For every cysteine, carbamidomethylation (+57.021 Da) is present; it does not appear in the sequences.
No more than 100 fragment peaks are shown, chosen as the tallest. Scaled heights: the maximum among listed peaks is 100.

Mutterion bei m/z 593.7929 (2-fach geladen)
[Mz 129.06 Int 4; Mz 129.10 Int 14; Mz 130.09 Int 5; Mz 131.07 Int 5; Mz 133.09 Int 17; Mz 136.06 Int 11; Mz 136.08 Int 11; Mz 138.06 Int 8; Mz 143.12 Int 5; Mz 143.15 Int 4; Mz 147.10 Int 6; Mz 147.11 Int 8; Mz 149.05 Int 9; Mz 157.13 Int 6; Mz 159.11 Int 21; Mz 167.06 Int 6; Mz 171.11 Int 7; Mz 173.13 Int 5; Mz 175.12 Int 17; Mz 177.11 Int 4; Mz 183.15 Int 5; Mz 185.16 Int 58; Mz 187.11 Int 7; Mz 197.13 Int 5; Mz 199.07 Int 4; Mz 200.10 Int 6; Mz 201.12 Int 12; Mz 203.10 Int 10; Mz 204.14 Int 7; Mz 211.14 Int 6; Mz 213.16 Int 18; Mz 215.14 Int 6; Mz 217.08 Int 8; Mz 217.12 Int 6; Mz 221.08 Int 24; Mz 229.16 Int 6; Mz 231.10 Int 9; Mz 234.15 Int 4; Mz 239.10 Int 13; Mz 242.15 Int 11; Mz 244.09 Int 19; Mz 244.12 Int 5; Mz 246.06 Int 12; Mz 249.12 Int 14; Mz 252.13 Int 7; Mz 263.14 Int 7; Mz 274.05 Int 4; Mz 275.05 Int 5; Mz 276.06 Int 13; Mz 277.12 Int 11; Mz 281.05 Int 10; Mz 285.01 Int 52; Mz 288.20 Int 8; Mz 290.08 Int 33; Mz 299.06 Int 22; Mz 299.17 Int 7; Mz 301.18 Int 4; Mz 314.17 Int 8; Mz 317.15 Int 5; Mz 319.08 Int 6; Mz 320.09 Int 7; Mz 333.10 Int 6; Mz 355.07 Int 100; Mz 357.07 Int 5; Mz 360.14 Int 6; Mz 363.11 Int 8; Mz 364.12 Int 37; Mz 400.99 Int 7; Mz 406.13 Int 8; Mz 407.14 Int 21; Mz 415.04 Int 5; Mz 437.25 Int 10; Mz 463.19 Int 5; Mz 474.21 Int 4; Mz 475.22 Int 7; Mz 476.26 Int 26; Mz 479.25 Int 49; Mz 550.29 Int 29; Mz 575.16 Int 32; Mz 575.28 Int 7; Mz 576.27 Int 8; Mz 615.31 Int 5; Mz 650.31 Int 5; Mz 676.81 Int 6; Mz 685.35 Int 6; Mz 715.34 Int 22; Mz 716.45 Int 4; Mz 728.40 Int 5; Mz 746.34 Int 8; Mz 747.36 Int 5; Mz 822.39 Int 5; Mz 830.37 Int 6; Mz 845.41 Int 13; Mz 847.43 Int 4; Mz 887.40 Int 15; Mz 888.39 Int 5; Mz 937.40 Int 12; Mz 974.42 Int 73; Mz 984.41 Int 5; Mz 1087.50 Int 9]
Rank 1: VLSGDYDYVR (99%)
Molecular formula: C53H79N13O18; Monoisotopic mass: 1185.5666 Da; Precursor mass error: +3.9 ppm; Share of listed intensity explained: 19%; Bond coverage: 7 of 9; Stretches of unproven order: Y6-D7, Y8-V9
Fragment ions:
136.08 → imm. Y
175.12 → y1
185.16 → a2
213.16 → b2
437.25 → y3
715.34 → y5
830.37 → y6
887.40 → y7
974.42 → y8
1087.50 → y9

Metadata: The digest was prepared with trypsin. Instrument used: Orbitrap Exploris 240. Fragmentation used: HCD.